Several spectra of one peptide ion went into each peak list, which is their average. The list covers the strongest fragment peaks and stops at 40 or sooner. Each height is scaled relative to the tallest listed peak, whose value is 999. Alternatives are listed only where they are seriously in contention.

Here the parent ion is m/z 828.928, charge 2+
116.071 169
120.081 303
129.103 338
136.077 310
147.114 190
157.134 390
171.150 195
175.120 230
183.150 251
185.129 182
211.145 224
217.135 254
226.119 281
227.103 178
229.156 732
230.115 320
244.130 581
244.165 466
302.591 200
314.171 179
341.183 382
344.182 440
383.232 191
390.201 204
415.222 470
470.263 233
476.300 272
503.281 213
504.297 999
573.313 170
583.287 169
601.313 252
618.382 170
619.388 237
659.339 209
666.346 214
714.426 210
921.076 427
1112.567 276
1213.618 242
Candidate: AISTATGFELYINEK (confidence 99%)
Modifications: none
Molecular formula: C75H117N17O25
Monoisotopic mass: 1655.8407 Da
Intensity explained: 31%
Backbone bonds with an ion: 7 of 14
Labelled peaks:
F immonium 120.081
y_1-H2O 129.103
Y immonium 136.077
y_1 147.114
a_2 157.134
b_2 185.129
internal ATG 230.115
a_3 244.165
y_3 390.201
y_4 503.281
y_5 666.346
y_9 1112.567
y_10 1213.618

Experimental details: Organism of origin: Escherichia coli. The fragmentation method was HCD.